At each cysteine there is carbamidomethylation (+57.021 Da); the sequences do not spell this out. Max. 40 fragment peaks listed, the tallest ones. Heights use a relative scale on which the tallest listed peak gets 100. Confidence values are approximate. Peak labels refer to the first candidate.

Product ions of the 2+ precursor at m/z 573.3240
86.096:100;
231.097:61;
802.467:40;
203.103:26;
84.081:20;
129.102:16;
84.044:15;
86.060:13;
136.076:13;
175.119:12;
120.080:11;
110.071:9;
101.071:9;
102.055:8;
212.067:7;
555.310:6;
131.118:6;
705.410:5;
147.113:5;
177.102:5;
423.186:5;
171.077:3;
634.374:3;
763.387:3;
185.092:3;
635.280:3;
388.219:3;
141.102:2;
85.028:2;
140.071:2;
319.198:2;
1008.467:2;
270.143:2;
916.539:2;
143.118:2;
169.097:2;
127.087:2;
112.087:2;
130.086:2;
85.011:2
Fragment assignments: imm(E-H2O) at 84.044; imm(K-NH3) at 84.081; imm(L/I) at 86.096; imm(E) at 102.055; y1-H2O at 129.102; y1-NH3 at 130.086; int. PA-CO at 141.102; y1 at 147.113; int. PA at 169.097; a2 at 203.103; b2 at 231.097; int. PAT at 270.143; y3 at 319.198; int. PATTLA at 555.310; y6 at 634.374; y7 at 705.410; y8 at 802.467
Sequence: TEIPATTLATK [near certain, 99%]
PTMs: none
Chemical formula: C50H88N12O18
Explained intensity: 72%
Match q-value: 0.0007
From protein: Isoform 4 of Target of Nesh-SH3 (ABI3BP, Q7Z7G0-4)
Species: Homo sapiens
Order not shown by the fragments: T1-E2, T6-L8, A9-T10

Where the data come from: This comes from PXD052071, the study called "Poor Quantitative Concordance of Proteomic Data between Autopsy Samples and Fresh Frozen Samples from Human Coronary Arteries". Sample source (organism): Homo sapiens. Recorded for this sample: material: left anterior descending coronary artery, proximal segment. Peptides were generated by digestion with trypsin. MS2 spectra: HCD, acquired on Q Exactive HF.